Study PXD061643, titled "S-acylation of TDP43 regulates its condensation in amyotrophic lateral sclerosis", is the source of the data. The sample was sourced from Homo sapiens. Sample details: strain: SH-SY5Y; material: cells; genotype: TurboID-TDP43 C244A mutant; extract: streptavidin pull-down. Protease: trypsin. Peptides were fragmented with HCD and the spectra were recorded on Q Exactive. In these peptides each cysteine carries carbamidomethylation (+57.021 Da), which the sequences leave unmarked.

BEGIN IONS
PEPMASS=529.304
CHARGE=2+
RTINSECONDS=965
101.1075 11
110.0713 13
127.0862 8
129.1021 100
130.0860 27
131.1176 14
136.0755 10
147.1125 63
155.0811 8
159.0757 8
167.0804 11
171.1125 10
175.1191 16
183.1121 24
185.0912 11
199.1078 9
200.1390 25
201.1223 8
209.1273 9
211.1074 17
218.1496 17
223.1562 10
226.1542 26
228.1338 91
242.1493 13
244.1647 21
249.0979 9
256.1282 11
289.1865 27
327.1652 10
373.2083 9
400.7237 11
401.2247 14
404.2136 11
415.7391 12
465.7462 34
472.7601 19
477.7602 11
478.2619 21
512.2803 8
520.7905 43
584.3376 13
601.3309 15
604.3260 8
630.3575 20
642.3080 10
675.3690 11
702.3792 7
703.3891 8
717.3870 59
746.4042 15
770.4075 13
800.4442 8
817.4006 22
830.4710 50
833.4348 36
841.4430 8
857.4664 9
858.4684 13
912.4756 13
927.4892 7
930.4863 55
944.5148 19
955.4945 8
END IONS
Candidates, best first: {"LNLSTRPEK": "firm"}
Calculated monoisotopic mass: 1056.5928 Da; Explained intensity: 45%; Cleavages seen: 6 of 8; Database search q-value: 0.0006; From protein: Threonine--tRNA ligase 1, cytoplasmic (TARS1, P26639); Measured neutral mass: 1056.593 Da
What each peak is:
* 101.1075 = imm. K
* 129.1021 = y1-H2O+
* 130.0860 = y1-NH3+
* 147.1125 = y1+
* 200.1390 = a2+
* 211.1074 = b2-NH3+
* 228.1338 = b2+
* 373.2083 = y3+
* 415.7391 = y7++
* 472.7601 = y8++
* 520.7905 = parent-NH3++
* 630.3575 = y5+
* 717.3870 = y6+
* 830.4710 = y7+
* 927.4892 = y8-NH3+
* 944.5148 = y8+